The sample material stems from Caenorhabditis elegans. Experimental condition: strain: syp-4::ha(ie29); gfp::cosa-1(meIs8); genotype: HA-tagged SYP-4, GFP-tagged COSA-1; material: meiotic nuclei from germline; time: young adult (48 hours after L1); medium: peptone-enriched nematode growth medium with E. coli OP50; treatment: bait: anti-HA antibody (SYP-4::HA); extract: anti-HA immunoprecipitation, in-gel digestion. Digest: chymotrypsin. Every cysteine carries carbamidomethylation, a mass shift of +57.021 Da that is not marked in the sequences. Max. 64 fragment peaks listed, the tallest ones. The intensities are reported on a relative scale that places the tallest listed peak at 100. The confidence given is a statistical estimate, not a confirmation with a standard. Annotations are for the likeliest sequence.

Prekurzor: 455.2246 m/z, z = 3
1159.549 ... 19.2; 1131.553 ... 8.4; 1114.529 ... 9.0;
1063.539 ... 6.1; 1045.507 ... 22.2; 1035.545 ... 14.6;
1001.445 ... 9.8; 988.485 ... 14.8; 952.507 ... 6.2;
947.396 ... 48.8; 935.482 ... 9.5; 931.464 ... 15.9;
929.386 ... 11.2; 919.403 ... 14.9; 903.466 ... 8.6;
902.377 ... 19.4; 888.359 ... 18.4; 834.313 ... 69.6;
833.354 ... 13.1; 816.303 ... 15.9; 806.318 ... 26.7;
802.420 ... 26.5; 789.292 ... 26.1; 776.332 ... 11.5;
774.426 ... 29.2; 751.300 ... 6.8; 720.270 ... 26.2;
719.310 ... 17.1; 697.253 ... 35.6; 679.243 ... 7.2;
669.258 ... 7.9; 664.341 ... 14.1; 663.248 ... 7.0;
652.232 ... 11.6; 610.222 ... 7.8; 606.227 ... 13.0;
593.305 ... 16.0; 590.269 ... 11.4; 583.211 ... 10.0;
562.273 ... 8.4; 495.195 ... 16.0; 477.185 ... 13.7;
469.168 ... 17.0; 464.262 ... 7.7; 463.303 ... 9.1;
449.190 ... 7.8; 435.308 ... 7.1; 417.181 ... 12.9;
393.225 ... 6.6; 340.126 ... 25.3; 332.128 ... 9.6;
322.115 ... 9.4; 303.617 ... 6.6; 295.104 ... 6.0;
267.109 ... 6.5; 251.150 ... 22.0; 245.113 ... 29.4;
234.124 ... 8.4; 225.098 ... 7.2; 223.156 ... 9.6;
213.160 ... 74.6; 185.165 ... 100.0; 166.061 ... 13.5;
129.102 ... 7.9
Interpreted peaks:
b2 213.160
b4 463.303
b7 802.420
b8 931.464
b9 988.485
b10 1045.507
b11 1159.549
a2 185.165
a4 435.308
a7 774.426
a8 903.466
a11 1131.553
HSD-H2O internal 322.115
HSD internal 340.126
SDHE internal 469.168
HSDH internal 477.185
Leading candidate: LVIHSDHEGGNVS
Confidence: secure, 99%
Matched intensity: 36%; Cleavages seen: 7 of 12; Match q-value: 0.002; From protein: Probable citrate synthase, mitochondrial (cts-1, P34575); Location: 261-273; Organism: Caenorhabditis elegans; Precursor neutral mass: 1362.652 Da; Peptide ends: one end was not made by the enzyme